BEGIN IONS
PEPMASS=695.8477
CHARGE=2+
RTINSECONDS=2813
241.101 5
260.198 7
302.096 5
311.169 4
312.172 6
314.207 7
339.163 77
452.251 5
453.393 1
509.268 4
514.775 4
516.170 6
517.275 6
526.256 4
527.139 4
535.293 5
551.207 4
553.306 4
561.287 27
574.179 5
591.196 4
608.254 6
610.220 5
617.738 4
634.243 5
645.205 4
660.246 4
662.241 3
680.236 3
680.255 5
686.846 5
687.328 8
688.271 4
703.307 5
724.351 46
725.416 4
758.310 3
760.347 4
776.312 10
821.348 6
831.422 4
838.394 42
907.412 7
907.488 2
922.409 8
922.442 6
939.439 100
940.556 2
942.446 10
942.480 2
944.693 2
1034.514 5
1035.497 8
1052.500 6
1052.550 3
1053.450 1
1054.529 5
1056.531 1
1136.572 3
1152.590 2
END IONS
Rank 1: (pyro)-EQVITNYDDALK
How sure: moderate, 75%
Annotation: 260.198 = y2 | 302.096 = int(DDA) | 311.169 = a3 | 314.207 = y3-NH3 | 339.163 = b3 | 452.251 = b4 | 535.293 = b5-H2O | 553.306 = b5 | 561.287 = y5 | 686.846 = parent-H2O^2+ | 687.328 = parent-NH3^2+ | 724.351 = y6 | 838.394 = y7 | 922.409 = y8-NH3 | 939.439 = y8 | 1034.514 = y9-H2O | 1035.497 = y9-NH3

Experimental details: Species: Flavobacterium johnsoniae. Protein cleavage by trypsin. Spectra from timsTOF Pro.